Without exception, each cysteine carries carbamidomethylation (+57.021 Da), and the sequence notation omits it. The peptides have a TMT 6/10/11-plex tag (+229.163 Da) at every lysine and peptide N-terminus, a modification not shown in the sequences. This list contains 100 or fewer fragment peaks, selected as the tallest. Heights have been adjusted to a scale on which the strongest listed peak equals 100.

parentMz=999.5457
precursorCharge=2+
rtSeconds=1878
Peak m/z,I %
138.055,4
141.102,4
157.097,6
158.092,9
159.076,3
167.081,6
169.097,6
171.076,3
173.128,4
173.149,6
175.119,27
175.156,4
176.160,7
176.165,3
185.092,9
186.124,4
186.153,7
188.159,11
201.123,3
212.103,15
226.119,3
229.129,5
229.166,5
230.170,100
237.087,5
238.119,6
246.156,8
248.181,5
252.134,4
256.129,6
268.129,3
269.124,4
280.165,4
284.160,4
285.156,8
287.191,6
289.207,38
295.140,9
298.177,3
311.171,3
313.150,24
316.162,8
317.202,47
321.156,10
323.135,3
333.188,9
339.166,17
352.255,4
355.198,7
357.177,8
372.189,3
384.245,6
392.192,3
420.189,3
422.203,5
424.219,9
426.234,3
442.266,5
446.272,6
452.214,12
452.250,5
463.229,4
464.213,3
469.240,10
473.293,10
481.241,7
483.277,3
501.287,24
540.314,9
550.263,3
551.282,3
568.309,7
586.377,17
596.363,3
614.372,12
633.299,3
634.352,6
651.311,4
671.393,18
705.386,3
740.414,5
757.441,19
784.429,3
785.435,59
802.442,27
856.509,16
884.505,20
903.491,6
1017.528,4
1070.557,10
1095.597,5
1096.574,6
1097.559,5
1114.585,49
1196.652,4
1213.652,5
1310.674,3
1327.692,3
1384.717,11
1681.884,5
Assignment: SPSLGNVPNTPASTISAR
Probability: 0.99
Monoisotopic mass: 1997.0745 Da
Explained intensity: 78%
Bonds covered: 15 of 17
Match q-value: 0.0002
Measured neutral mass: 1997.077 Da
Residues whose order the peaks leave open: P2-S3, S13-T14
Ion assignments:
230.17  whole tag
785.44  b6
1114.59  y11
317.20  b1
289.21  a1
175.12  y1
802.44  y8
501.29  b3
313.15  internal PNT
884.51  b7
757.44  a6
671.39  b5
586.38  a4
856.51  a7
212.10  internal PN
614.37  b4
1384.72  y14
469.24  internal PSLGN
473.29  a3
295.14  internal PNT-H2O
185.09  internal PS
158.09  y1-NH3
333.19  y3
285.16  internal LGN
316.16  y3-NH3
357.18  internal TPAS
246.16  y2
568.31  internal PSLGNV
355.20  internal PSLG
481.24  internal PNTPA
1096.57  y11-H2O
167.08  internal PS-H2O
169.10  internal PA
446.27  y4
903.49  y9
634.35  y6
256.13  internal PAS
157.10  internal PS-CO
238.12  internal PAS-H2O
1213.65  y12
229.13  y2-NH3
452.25  y9++
1097.56  y11-NH3
1681.88  y17
1095.60  b9
173.13  internal SL-CO
141.10  internal PA-CO
280.17  internal PSL-H2O
1196.65  b10
1017.53  y10
372.19  internal SLGN
201.12  internal SL
311.17  internal NVP
483.28  b3-H2O
596.36  b4-H2O
784.43  y8-H2O
705.39  y7
159.08  internal AS
1327.69  y13
298.18  internal PSL
1310.67  y13-NH3

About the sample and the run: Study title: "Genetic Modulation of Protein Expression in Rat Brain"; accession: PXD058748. The sample derives from Rattus norvegicus. Sample details: material: whole brain. Proteins were digested with trypsin. The mass spectrometer used was Orbitrap Fusion, with HCD as the fragmentation method.